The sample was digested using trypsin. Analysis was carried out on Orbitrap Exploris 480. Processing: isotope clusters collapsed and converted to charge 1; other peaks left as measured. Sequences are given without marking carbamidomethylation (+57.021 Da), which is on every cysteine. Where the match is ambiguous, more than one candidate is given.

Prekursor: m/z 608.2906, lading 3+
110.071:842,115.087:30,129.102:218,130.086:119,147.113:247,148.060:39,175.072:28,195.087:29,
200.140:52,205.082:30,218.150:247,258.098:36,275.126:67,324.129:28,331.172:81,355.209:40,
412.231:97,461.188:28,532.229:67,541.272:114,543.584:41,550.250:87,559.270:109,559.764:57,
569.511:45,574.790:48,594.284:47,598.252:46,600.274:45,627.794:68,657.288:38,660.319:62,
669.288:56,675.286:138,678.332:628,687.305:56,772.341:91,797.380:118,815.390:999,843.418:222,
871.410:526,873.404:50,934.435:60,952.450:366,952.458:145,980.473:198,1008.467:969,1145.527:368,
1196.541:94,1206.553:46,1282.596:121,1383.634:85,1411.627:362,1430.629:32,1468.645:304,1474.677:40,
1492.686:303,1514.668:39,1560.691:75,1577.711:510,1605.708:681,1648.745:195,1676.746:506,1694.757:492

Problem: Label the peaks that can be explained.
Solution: 147.113 [y1 +K]; 218.150 [y2 +A]; 355.209 [y3 +H]; 412.231 [y4 +G]; 541.272 [y5 +E]; 678.332 [y6 +H]; 815.390 [y7 +H]; 952.450 [y8 +H]; 574.790 [y10²⁺ +PV]; 1492.686 [y13 +PCS]; 175.072 [b2 +SS]; 331.172 [b3 +R]; 675.286 [b6 +PCS]; 772.341 [b7 +P]; 871.410 [b8 +V]; 1008.467 [b9 +H]; 1145.527 [b10 +H]; 1282.596 [b11 +H]; 1411.627 [b12 +E]; 1468.645 [b13 +G]; 1605.708 [b14 +H]; 1676.746 [b15 +A]; 129.102 [y1-H2O]; 130.086 [y1-NH3]; 200.140 [y2-H2O]; 660.319 [y6-H2O]; 797.380 [y7-H2O]; 934.435 [y8-H2O]; 1474.677 [y13-H2O]; 843.418 [a8]; 980.473 [a9]; 1383.634 [a12]; 1577.711 [a14]; 1648.745 [a15]; 195.087 [int(GH)]; 275.126 [int(HH)]; 324.129 [int(HEG)]; 461.188 [int(HHEG)]; 110.071 [imm H]

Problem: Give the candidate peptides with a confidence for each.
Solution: {"SSRPCSPVHHHEGHAK": 0.99}

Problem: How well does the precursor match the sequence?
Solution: Theoretical m/z 608.2887; mass error +3.2 ppm.